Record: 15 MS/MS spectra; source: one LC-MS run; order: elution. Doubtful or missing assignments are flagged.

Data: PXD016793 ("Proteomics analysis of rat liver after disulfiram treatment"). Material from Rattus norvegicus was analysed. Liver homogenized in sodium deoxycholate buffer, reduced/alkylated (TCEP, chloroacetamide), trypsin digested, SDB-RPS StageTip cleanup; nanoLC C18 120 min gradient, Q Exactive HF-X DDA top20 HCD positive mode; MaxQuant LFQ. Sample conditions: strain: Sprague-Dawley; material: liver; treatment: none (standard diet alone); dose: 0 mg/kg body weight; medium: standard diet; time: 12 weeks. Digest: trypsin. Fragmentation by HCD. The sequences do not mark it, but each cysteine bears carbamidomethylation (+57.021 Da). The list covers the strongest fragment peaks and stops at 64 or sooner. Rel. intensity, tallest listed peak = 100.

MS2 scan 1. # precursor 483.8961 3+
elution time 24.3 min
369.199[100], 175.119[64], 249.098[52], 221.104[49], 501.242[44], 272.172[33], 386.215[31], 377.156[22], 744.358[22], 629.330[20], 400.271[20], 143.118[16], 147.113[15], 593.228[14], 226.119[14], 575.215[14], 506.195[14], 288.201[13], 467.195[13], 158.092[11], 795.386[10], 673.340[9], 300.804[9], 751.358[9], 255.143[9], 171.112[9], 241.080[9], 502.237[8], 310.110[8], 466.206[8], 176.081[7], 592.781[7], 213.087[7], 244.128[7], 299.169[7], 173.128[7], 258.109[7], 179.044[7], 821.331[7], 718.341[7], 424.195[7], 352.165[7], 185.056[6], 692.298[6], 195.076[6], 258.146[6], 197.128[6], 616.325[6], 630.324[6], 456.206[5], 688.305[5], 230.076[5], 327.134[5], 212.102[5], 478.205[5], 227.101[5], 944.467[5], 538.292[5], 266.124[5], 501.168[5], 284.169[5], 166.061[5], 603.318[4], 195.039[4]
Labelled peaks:
175.119  y1 +R
272.172  y2 +P
386.215  y3 +N
501.242  y4 +D
629.330  y5 +K
744.358  y6 +D
944.467  y8 +SL
249.098  b2 +[-18.0106]-EH
377.156  b3 +Q
506.195  b4 +E
593.228  b5 +S
821.331  b7 +LD
158.092  y1-NH3
255.143  y2-NH3
592.781  y10-NH3²⁺
575.215  b5-H2O
688.305  b6-H2O
221.104  a2
478.205  a4
212.102  internal NP
230.076  internal DN
244.128  internal DK
258.109  internal QE
266.124  internal HQ
Top hit: [-18.0106]-EHQESLDKDNPR
Probability: 70%

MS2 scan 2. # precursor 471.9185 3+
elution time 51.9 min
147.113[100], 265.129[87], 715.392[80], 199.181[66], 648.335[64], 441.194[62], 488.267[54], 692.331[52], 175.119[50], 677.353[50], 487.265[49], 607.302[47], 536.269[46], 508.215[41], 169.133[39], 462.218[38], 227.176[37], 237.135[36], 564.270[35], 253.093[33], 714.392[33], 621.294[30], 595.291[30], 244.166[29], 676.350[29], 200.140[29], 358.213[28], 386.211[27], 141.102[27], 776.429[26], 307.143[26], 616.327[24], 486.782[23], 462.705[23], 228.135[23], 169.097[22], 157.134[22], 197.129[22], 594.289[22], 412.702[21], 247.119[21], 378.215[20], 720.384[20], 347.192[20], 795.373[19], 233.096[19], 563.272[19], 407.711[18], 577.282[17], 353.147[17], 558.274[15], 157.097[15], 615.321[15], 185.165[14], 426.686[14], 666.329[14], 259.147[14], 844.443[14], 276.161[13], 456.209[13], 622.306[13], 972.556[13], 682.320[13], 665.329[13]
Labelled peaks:
147.113  y1 +K
536.269  y6
607.302  y7 +A
720.384  y8 +I
253.093  b2 +HD
508.215  b5 +PSA
621.294  b6 +I
692.331  b7 +A
200.140  y2-H2O
462.218  y5-NH3
Top hit: HDPSAIAIAGSSSAK via the M+2 peak
Probability: 90%
Order not fixed by the main ion series: H1-D2, P3-A5, G10-A14

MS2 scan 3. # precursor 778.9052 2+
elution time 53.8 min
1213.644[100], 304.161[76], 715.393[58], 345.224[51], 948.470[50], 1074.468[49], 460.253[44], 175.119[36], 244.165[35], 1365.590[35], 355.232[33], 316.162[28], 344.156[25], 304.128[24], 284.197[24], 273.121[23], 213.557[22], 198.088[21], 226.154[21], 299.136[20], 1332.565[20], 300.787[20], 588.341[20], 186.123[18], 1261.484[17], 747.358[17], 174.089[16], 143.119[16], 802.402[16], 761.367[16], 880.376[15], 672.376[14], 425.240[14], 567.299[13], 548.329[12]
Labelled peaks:
175.119  y1 +R
345.224  y3 +GI
460.253  y4 +N[+0.9840]
588.341  y5 +K
1213.644  y11
273.121  b4
344.156  b5 +A
198.088  b3-H2O
316.162  a5
Top hit: GSAGAPSVENVKN[+0.9840]GIR
Probability: 90%
Precursor mass error: +0.3 ppm | Order not fixed by the main ion series: G1-G4, P6-V11, G14-I15

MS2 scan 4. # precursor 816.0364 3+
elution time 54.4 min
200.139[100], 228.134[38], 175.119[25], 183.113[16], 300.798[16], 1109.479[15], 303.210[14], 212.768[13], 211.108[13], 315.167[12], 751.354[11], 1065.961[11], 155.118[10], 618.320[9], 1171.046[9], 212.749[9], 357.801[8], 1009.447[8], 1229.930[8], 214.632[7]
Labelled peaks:
175.119  y1 +R
303.210  y2 +K
1065.961  y18²⁺
1109.479  y19²⁺ +S
228.134  b2 +NL
315.167  b3 +S
211.108  b2-NH3
200.139  a2
Top hit: NLSGGYSSQDAEEQDREFEKR via the M+1 peak
Probability: 60%

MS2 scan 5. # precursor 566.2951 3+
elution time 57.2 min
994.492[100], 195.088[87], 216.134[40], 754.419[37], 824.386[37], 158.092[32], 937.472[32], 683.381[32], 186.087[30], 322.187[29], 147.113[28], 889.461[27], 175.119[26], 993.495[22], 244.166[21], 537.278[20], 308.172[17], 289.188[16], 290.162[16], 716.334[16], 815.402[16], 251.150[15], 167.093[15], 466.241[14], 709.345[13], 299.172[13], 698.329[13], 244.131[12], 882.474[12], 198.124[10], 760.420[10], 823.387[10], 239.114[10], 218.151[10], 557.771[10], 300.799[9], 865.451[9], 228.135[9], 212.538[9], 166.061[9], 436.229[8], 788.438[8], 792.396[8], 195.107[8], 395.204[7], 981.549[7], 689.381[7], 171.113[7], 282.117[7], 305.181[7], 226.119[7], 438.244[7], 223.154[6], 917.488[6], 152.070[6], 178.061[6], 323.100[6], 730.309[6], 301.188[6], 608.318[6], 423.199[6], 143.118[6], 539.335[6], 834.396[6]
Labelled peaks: nothing assigned
Top hit: unknown

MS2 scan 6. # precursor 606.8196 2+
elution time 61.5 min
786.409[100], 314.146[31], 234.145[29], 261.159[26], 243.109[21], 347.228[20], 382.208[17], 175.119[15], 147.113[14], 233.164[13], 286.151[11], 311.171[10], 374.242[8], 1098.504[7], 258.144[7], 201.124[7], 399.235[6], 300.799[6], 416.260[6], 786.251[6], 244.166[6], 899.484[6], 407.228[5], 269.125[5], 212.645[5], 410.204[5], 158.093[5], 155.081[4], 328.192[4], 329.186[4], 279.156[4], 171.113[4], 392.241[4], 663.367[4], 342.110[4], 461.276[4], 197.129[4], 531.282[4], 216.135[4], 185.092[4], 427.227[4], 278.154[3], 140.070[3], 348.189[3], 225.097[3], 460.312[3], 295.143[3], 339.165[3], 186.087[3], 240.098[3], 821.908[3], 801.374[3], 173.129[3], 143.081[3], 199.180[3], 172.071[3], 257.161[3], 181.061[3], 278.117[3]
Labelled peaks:
175.119  y1 +R
416.260  y3 +QI
531.282  y4 +D
786.409  y7 +PSA
899.484  y8 +I
243.109  b3 +AGN
314.146  b4 +A
427.227  b5 +I
158.093  y1-NH3
399.235  y3-NH3
225.097  b3-H2O
410.204  b5-NH3
286.151  a4
172.071  internal GN
185.092  internal PS
186.087  internal NA
Top hit: AGNAIPSADQIR
Probability: 99%
Precursor mass error: -1.0 ppm | Order not fixed by the main ion series: A1-N3, P6-A8, Q10-I11

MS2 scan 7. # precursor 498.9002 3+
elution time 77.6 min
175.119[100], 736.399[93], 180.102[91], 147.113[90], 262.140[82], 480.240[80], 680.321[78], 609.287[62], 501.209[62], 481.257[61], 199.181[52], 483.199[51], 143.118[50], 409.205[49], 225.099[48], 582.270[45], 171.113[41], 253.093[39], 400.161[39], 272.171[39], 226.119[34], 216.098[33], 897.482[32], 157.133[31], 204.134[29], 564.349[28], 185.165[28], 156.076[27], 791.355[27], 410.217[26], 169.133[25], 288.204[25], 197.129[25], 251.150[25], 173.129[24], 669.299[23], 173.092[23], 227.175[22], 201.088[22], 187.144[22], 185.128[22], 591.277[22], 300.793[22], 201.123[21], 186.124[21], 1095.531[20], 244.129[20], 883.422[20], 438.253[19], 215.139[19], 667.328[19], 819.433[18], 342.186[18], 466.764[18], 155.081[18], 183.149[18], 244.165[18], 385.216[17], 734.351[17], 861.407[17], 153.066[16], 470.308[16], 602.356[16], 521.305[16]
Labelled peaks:
147.113  y1 +K
262.140  y2 +D
409.205  y3 +F
480.240  y4 +A
609.287  y5 +E
680.321  y6 +A
1095.531  y10
253.093  b2 +N[+0.9840]H
400.161  b3 +F
501.209  b4 +T
244.129  y2-H2O
591.277  y5-H2O
791.355  y7-NH3
483.199  b4-H2O
582.270  b5-H2O
669.299  b6-H2O
225.099  a2
Top hit: N[+0.9840]HFTVSQAEAFDK
Probability: 98%
Precursor mass error: +0.1 ppm | Order not fixed by the main ion series: N1-H2, V5-Q7

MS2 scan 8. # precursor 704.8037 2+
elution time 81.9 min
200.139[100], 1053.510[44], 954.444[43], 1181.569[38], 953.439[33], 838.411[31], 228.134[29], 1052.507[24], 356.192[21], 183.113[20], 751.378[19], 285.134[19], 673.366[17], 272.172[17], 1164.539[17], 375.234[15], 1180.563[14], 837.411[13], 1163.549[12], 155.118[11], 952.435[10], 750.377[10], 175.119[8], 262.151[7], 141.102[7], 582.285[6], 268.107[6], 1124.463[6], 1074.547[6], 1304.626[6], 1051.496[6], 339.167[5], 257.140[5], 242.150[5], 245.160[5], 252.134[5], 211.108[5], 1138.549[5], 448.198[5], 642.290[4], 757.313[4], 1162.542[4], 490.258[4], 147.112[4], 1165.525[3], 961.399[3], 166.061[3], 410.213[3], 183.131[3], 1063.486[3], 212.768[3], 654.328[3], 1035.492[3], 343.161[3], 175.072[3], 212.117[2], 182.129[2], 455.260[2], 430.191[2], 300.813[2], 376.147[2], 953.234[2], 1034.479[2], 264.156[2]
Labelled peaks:
147.112  y1 +K
642.290  y5
757.313  y6 +N[+0.9840]
961.399  y8 +GF
1124.463  y9 +Y
285.134  b2 +FH
448.198  b3 +Y
430.191  b3-H2O
257.140  a2
Top hit: FHYGFN[+0.9840]SNYMK
Probability: 65%

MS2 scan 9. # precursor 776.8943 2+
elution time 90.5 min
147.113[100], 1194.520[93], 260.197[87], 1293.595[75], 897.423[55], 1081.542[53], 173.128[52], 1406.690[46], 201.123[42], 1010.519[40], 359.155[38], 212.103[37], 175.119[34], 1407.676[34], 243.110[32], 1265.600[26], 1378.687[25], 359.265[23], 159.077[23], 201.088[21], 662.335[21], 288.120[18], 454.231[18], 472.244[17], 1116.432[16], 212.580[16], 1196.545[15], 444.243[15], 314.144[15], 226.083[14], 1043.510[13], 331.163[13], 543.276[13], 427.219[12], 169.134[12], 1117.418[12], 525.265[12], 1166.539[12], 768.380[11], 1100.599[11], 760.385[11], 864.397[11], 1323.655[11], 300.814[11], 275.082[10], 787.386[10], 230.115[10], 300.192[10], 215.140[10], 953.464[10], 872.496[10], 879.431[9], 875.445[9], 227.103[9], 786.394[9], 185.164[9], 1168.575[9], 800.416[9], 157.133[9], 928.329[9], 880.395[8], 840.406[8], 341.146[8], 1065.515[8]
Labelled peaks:
147.113  y1 +K
260.197  y2 +L
359.265  y3 +V
840.406  y7
897.423  y8 +G
1010.519  y9 +L
1081.542  y10 +A
1323.655  y12 +EL
662.335  y12²⁺
159.077  b2 +AS
230.115  b3 +A
359.155  b4 +E
472.244  b5 +L
543.276  b6 +A
1043.510  b11
1194.520  b12 +E[+21.9819]
1293.595  b13 +V
1406.690  b14 +L
879.431  y8-H2O
880.395  y8-NH3
212.103  b3-H2O
341.146  b4-H2O
454.231  b5-H2O
525.265  b6-H2O
331.163  a4
444.243  a5
1265.600  a13
1378.687  a14
768.380  parent-NH3²⁺
201.088  internal AE
288.120  internal SAE
Top hit: ASAELALGENSEVLK plus a sodium ion in place of a proton (+21.982 Da), site not determined
Probability: 90%

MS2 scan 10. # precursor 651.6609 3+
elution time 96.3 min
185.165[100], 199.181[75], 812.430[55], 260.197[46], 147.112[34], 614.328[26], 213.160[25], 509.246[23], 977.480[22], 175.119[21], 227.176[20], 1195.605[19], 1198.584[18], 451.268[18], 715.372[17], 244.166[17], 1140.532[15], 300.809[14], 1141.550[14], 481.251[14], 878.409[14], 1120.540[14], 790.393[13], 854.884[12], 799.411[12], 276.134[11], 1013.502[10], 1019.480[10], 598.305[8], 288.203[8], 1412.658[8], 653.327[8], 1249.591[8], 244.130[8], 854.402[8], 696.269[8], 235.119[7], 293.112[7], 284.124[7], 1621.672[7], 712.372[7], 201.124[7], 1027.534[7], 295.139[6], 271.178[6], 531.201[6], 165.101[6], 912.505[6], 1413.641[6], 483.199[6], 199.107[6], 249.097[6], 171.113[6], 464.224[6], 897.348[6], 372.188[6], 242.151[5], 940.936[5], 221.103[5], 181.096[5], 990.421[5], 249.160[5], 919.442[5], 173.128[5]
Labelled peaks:
175.119  y1 +R
288.203  y2 +I
451.268  y3 +Y
614.328  y4 +Y
715.372  y5 +T
812.430  y6 +P
1013.502  y8 +SN
1141.550  y9 +Q
1198.584  y10 +G
227.176  b2 +LL
1140.532  b10
271.178  y2-NH3
854.402  y14-H2O²⁺
854.884  y14-NH3²⁺
199.181  a2
Top hit: LLQFDHGQSNPTYYIR via the M+1 peak
Probability: 99%
Order not fixed by the main ion series: Q3-H6, S9-N10

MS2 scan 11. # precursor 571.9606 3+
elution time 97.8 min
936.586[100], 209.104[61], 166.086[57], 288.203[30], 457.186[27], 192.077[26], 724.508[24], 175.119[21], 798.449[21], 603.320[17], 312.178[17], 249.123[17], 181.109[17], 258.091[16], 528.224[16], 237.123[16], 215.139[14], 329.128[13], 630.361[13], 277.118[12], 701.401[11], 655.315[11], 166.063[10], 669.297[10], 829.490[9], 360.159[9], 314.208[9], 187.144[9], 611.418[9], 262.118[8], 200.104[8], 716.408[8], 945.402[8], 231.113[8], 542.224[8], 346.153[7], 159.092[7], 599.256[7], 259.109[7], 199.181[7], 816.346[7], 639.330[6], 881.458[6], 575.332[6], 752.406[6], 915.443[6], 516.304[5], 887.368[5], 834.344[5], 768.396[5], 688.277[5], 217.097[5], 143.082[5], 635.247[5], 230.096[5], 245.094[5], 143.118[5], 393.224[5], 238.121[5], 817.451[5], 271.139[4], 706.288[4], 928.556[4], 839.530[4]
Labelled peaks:
175.119  y1 +R
288.203  y2 +L
516.304  y4 +LD
630.361  y5 +N
701.401  y6 +A
798.449  y7 +P
159.092  W immonium
Top hit: LPM[+15.9949]N[+0.9840]KEWPANLDLR
Probability: 35%
Alternatives: LPM[+15.9949]NKEWPANLDLR via the M+1 peak (prob. 25%)

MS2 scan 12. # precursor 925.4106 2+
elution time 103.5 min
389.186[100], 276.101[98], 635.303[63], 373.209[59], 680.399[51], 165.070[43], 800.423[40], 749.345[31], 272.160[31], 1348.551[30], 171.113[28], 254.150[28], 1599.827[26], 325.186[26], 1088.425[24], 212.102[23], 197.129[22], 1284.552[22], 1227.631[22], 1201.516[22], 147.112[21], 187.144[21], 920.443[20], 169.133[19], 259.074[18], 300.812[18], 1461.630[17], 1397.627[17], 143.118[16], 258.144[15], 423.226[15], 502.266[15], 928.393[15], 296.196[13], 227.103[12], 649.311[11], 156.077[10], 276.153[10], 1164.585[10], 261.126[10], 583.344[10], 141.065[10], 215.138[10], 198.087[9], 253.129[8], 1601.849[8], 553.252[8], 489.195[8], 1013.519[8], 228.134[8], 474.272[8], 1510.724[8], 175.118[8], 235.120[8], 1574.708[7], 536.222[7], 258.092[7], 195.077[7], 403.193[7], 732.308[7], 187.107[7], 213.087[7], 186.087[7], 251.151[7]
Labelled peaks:
147.112  y1 +K
276.153  y2 +E
423.226  y3 +F
635.303  y5 +PD
749.345  y6 +N
1348.551  y10
1461.630  y11 +I
1574.708  y12 +L
276.101  b2 +M[+15.9949]Q
389.186  b3 +L
502.266  b4 +I
258.144  y2-H2O
732.308  y6-NH3
212.102  b2-CH4SO
258.092  b2-H2O
259.074  b2-NH3
325.186  b3-CH4SO
474.272  a4
489.195  internal PDFE
Top hit: M[+15.9949]QLIM[+31.9898]LCYNPDFEK
Probability: 90%
Precursor mass error: -1.6 ppm | Order not fixed by the main ion series: M1-Q2, M5-Y8, P10-D11

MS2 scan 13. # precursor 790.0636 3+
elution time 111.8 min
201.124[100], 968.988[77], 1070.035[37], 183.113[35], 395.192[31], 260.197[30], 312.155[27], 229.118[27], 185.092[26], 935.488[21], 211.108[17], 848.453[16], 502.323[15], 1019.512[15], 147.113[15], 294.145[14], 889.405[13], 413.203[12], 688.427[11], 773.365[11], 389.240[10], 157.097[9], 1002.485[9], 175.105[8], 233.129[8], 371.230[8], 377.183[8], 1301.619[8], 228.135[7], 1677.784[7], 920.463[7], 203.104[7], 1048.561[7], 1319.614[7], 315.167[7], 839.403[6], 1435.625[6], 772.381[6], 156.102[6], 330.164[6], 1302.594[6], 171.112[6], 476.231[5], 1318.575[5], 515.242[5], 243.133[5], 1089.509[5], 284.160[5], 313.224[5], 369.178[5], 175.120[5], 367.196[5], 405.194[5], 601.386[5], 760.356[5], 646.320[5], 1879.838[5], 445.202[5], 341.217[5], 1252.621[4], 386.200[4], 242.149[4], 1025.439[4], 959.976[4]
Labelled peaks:
147.113  y1 +K
260.197  y2 +L
389.240  y3 +E
502.323  y4 +L
601.386  y5 +V
688.427  y6 +S
848.453  y7 +C
935.488  y8 +S
1048.561  y9 +L
920.463  y15²⁺
968.988  y16²⁺ +P
1019.512  y17²⁺ +T
1070.035  y18²⁺ +T
229.118  b2 +EV
330.164  b3 +T
1319.614  b11
371.230  y3-H2O
959.976  y16-H2O²⁺
211.108  b2-H2O
312.155  b3-H2O
413.203  b4-H2O
772.381  b7-H2O
1302.594  b11-NH3
201.124  a2
185.092  internal TT-H2O
203.104  internal TT
243.133  internal EL
Top hit: EVTTPYVRDEELSCSVLELK via the M+1 peak
Probability: 85%
Alternatives: DLTTPYVRDEELSCSVLELK via the M+1 peak (prob. 10%)
Order not fixed by the main ion series: E1-V2, Y6-E11

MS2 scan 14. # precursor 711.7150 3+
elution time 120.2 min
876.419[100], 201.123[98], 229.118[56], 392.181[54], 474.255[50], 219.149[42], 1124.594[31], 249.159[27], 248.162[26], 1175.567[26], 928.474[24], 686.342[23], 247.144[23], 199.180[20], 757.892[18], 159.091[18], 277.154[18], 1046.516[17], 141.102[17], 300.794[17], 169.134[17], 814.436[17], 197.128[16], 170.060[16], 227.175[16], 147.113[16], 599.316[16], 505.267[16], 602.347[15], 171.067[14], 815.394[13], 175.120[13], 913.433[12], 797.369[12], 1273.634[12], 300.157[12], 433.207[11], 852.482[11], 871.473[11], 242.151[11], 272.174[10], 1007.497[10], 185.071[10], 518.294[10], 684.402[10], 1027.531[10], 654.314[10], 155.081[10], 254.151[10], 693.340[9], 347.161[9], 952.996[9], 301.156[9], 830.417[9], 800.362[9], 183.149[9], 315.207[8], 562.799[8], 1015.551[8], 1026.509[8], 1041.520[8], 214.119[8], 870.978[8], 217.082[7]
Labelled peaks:
147.113  y1 +K
248.162  y2 +T
474.255  y4 +PE
602.347  y5 +K
852.482  y7 +HL
1015.551  y8 +Y
1273.634  y10 +EE
757.892  y12²⁺ +LQ
814.436  y13²⁺ +I
870.978  y14²⁺ +L
229.118  b2 +DL
392.181  b3 +Y
505.267  b4 +L
201.123  a2
871.473  y14²⁺ 13C
Top hit: DLYLILQEEYHLKPETK via the M+1 peak
Probability: 99%
Order not fixed by the main ion series: D1-L2, L6-Q7, H11-L12, P14-E15

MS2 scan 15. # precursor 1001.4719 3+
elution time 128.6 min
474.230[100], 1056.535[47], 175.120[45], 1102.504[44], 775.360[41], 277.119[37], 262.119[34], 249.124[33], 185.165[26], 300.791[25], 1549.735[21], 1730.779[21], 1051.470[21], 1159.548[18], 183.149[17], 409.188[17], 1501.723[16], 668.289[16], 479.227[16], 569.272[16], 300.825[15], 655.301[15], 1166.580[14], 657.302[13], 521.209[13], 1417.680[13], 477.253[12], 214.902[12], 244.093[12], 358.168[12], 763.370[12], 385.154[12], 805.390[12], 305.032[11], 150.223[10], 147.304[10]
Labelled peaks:
175.120  y1 +R
474.230  y4 +PSD
775.360  y13²⁺
1102.504  y19²⁺
277.119  b2 +EF
1549.735  b13
521.209  b4-NH3
249.124  a2
244.093  internal QD
262.119  internal FN
409.188  internal FFN
655.301  internal PLSNQD
Top hit: EFFNFLPLSNQDPAPIRECHDPSDR via the M+1 peak
Probability: 80%
Alternatives: EFFN[+0.9840]FLPLSNQDPAPIRECHDPSDR (prob. 5%)